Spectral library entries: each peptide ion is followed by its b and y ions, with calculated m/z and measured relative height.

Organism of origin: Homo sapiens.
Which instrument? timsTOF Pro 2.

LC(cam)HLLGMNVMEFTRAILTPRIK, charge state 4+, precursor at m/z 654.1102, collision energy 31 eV
411.181   324 (b3+)
470.231   495 (b8++)
513.351   355 (y4+)
519.765   317 (b9++)
524.265   464 (b4+)
585.285   338 (b10++)
614.398   403 (y5+)
637.349   362 (b5+)
658.414   488 (y11++)
694.370   532 (b6+)
722.935   430 (y12++)
727.482   164 (y6+)
788.456   1000 (y13++)
825.411   372 (b7+)
837.990   283 (y14++)
851.915   328 (b14++)
887.433   369 (b15++)
895.011   276 (y15++)
939.454   358 (b8+)
943.976   198 (b16++)
960.531   375 (y16++)
989.042   300 (y17++)
1038.522   119 (b9+)
1169.563   229 (b10+)

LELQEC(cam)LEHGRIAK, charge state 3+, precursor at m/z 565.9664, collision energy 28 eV
243.134   311 (b2+)
356.218   358 (b3+)
484.277   271 (b4+)
542.290   298 (y9++)
606.811   391 (y10++)
670.841   361 (y11++)
681.415   225 (y6+)
727.383   1000 (y12++)
775.393   397 (b13++)
791.904   857 (y13++)
810.458   292 (y7+)
1083.573   258 (y9+)
1212.615   265 (y10+)

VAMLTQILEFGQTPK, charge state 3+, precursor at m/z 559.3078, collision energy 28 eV
244.166   421 (y2+)
415.237   257 (b4+)
530.293   656 (y5+)
644.344   284 (b6+)
677.362   1000 (y6+)
757.428   361 (b7+)
806.404   350 (y7+)
919.488   219 (y8+)
1032.572   366 (y9+)